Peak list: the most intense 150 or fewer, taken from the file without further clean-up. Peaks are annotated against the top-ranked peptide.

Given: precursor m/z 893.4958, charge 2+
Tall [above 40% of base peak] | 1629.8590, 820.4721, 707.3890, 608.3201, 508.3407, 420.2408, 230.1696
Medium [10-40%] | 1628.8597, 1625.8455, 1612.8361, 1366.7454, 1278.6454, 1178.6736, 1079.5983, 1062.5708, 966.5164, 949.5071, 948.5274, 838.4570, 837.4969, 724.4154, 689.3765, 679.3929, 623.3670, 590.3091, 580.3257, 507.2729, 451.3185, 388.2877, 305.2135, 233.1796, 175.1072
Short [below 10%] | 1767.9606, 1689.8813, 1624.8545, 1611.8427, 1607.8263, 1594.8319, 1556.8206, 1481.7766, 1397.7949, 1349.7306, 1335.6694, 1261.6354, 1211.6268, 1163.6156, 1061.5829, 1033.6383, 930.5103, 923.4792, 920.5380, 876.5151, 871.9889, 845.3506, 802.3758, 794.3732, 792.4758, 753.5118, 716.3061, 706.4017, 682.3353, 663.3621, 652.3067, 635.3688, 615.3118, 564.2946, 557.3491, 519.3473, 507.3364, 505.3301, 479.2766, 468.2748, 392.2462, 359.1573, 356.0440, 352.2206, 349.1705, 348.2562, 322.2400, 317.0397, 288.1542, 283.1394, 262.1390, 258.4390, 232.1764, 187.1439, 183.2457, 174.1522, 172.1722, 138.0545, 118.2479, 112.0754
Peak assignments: 451.3185 y(1) | 508.3407 y(2) | 623.3670 y(3) | 724.4154 y(4) | 838.4570 y(5) | 966.5164 y(6) | 1079.5983 y(7) | 1178.6736 y(8) | 1366.7454 y(10) | 420.2408 b(1) | 507.2729 b(2) | 608.3201 b(3) | 707.3890 b(4) | 820.4721 b(5) | 948.5274 b(6) | 1062.5708 b(7) | 1163.6156 b(8) | 1278.6454 b(9) | 1335.6694 b(10) | 706.4017 y(4)-H2O | 1061.5829 y(7)-H2O | 1349.7306 y(10)-NH3 | 590.3091 b(3)-H2O | 689.3765 b(4)-H2O | 392.2462 a(1) | 479.2766 a(2) | 580.3257 a(3) | 679.3929 a(4) | 792.4758 a(5) | 920.5380 a(6) | 288.1542 STV internal | 305.2135 cleaved tag
Peptide: [+304.2071]-DSTVLQNTDGK[+304.2071]
Assignment confidence: 99%
Mods: a TMTpro tag on the N-terminus and a TMTpro tag on K11
Formula: C63[13C]14H130N16[15N]4O27
Theoretical neutral mass: 1784.9765 Da
Error: +0.3 ppm
From protein: Lactotransferrin (Ltf, P08071)
Protein positions: 563-573
Taxon: Mus musculus
Residues whose order the peaks leave open: none

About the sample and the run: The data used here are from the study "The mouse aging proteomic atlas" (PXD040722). Material from Mus musculus was analysed. Experimental condition: strain: C57BL/6J; genotype: wild type; mixed in run: ages 6, 15, 24 and 30 months. Digested with trypsin. Instrument: Orbitrap Fusion Lumos.